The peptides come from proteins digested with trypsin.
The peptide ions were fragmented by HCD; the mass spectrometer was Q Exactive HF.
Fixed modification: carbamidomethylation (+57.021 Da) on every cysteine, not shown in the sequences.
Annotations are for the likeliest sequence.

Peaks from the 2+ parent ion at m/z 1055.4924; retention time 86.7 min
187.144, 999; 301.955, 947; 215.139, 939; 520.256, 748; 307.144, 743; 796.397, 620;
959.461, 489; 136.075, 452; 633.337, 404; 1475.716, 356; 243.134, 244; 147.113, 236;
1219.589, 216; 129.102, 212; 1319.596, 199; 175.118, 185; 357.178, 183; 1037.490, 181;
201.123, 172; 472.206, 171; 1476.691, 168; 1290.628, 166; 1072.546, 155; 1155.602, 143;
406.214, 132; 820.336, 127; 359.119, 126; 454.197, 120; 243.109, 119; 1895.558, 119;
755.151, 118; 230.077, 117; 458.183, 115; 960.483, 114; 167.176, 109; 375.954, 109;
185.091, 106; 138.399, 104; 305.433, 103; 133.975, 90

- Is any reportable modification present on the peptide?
  Yes; oxidation on M10.

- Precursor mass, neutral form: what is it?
  Applying (m/z − 1.00728) × 2 yields 2108.970 Da.

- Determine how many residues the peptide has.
  Number of residues: 18.

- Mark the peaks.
  147.11	y1 +K
307.14	y2 +C
406.21	y3 +V
520.26	y4 +N
633.34	y5 +L
796.40	y6 +Y
959.46	y7 +Y
1072.55	y8 +L
1219.59	y9 +M(+15.99)
1290.63	y10 +A
1475.72	y12 +GQ
357.18	b4
472.21	b5 +D
820.34	b8 +YGQ
129.10	y1-18
454.20	b5-18
359.12	internal-GADD
136.08	imm(Y)

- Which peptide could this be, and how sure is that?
  #1 LGADDYGQAM(+15.99)LYYLNVCK (0.90)

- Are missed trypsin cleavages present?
  Zero missed sites.

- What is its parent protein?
  Fructokinase-like 2, chloroplastic (FLN2, F4I0K2), residues 274 to 291; it is shared, with other genes numbering 3.

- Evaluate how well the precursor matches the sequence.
  From the calculated m/z, 1055.4846, an error of +7.4 ppm follows.